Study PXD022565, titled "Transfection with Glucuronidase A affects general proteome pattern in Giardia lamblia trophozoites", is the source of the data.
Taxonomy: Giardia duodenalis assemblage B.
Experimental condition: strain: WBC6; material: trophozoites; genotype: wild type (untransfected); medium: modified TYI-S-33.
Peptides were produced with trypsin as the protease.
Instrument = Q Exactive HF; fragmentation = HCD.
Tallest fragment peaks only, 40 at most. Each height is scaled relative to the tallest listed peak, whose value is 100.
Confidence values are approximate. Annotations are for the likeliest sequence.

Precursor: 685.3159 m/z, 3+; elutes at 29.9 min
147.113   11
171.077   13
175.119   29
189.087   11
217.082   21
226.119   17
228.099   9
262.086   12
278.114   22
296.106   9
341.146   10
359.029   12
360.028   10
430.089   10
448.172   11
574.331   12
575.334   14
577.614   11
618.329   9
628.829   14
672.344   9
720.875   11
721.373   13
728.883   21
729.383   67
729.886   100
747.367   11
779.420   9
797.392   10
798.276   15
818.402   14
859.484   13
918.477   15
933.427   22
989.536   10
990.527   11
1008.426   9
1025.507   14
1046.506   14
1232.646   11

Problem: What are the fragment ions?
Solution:
y1	175.119
y6	747.367
y7	818.402
y8	933.427
y9	1046.506
y11(2+)	628.829
y14(2+)	797.392
y15(3+)	577.614
b7(2+)	448.172
b8	1008.426
a2	296.106

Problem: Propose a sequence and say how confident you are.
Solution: C(+57.02)YHSSYPLLDAEKEADR (high)